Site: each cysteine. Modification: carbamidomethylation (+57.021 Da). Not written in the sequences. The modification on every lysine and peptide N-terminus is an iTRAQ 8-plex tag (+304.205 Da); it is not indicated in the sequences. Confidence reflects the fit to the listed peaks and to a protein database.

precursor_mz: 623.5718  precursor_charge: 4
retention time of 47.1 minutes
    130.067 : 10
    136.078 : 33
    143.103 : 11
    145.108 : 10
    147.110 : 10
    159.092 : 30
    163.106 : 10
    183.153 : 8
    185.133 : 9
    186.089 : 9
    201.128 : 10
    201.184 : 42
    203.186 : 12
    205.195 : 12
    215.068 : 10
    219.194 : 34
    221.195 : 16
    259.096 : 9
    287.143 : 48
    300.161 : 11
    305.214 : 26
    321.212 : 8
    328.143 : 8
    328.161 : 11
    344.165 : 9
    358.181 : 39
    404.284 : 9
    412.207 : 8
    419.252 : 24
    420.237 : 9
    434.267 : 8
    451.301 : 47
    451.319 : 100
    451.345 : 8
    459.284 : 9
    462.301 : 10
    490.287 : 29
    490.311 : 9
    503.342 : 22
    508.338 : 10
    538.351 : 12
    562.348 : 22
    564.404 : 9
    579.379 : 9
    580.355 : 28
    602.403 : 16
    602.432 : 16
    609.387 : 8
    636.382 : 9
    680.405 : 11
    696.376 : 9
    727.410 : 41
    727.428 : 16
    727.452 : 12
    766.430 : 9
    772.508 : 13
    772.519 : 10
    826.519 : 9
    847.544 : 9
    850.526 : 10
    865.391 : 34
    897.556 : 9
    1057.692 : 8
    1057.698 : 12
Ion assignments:
451.319 y1
579.379 y2
850.526 y5
419.252 b1
490.287 b2
865.391 b5
562.348 y2-NH3
462.301 a2
136.078 imm. Y
159.092 imm. W
Top hit: NAMEDWGELYQGLTQK
ID confidence: 0.90
Next best: none
Modifications: only the fixed ones; Elemental formula: C96[13C]14H171N27[15N]2O34S; Theoretical neutral mass: 2490.2674 Da; Precursor error: -3.7 ppm; Matched intensity: 28%; Backbone bonds with an ion: 6 of 15; Protein match: Uncharacterized protein (Ahy_B10g106298, A0A444XAH7); Organism: Arachis hypogaea; Order not fixed by the main ion series: M3-D5, W6-Q11, G12-T14

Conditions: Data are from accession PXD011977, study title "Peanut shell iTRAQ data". Species of origin: Arachis hypogaea. The sample: run type: fraction series; material: shell; extract: high-pH reversed-phase peptide fraction; itraq channels: mixed treatment conditions. The protein sample was treated with trypsin for digestion. For these measurements the instrument was TripleTOF 5600.